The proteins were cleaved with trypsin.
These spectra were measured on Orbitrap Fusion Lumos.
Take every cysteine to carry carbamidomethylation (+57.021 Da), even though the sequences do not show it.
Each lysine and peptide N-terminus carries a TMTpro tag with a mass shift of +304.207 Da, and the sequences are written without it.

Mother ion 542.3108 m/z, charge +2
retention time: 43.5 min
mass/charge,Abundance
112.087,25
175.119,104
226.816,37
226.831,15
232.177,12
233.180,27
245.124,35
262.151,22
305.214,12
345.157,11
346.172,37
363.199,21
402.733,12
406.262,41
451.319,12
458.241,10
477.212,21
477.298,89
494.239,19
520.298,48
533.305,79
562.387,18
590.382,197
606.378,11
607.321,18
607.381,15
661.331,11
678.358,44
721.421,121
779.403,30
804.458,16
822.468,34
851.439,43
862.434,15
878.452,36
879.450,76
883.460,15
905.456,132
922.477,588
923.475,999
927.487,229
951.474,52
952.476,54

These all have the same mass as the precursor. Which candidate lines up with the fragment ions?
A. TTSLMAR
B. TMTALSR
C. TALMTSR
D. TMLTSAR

TALMTSR, option C. In terms of matched b and y ions, the counts are 3 for A, 5 for B, 11 for C and 3 for D.

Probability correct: 99%
Marked peaks: b3 = 590.382, b4 = 721.421, y1 = 175.119, b2 = 477.298, prec-H2O^2 = 533.305, y6 = 678.358, b1 = 406.262, y3-NH3 = 346.172, y2-NH3 = 245.124, b5 = 822.468, immonium R-NH3 = 112.087, y2 = 262.151, y4-NH3 = 477.212, y3 = 363.199, y4 = 494.239, a3 = 562.387, y5 = 607.321, b5-H2O = 804.458, tag ion = 305.214, y6-NH3 = 661.331